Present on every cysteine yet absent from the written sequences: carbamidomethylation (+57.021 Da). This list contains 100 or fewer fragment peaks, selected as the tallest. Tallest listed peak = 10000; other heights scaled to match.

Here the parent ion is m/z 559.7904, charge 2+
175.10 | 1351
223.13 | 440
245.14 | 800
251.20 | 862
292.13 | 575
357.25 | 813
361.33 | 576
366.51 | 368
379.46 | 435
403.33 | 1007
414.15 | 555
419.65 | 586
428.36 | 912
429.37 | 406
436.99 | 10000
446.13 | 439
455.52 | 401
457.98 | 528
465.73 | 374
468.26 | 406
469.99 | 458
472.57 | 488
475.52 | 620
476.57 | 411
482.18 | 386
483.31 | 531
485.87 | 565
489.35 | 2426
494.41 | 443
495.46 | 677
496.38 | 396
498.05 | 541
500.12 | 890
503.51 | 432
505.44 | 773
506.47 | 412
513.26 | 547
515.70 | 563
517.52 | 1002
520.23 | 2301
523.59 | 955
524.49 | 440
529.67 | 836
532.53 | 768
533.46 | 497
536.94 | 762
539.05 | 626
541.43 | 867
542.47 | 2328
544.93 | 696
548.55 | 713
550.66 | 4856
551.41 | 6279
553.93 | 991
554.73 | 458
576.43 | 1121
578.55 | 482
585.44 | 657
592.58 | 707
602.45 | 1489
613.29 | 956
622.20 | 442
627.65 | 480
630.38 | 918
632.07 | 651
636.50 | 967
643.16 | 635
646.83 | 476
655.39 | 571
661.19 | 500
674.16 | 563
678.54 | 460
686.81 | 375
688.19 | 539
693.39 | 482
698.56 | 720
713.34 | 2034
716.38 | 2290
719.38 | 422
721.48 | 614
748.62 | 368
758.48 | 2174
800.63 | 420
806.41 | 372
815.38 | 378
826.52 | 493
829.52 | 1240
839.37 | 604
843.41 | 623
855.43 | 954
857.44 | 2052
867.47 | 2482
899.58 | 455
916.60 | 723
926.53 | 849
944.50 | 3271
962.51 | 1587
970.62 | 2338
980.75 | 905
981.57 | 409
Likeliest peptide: MDRNIQVSR (secure)
Elemental formula: C44H79N17O15S; Precursor error: +0.0 ppm; Share of listed intensity explained: 39%; Bond coverage: 7 of 8; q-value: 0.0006; Measured neutral mass: 1117.566 Da
Assigned peaks: {"175.10": "y(1)", "361.33": "y(3)", "489.35": "y(4)", "602.45": "y(5)", "716.38": "y(6)", "436.99": "y(7)(2+)", "403.33": "b(3)", "630.38": "b(5)", "758.48": "b(6)", "857.44": "b(7)", "944.50": "b(8)", "585.44": "y(5)-NH3", "970.62": "y(8)-NH3", "500.12": "b(4)-NH3", "613.29": "b(5)-NH3", "926.53": "b(8)-H2O", "829.52": "a(7)", "550.66": "precursor-H2O(2+)"}

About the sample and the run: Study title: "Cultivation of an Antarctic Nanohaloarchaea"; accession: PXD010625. Recorded for this sample: run type: fraction series; organism: Candidatus Nanohaloarchaeum antarcticus with Halorubrum lacusprofundi (enrichment co-culture); material: cells (whole cell protein extract); extract: SDS-PAGE gel slice, in-gel trypsin digest; fraction: gel slice 52-95 kDa. Cleavage enzyme: trypsin. The data come from Orbitrap Fusion Lumos. The fragment scans are low resolution (about ±0.5 m/z).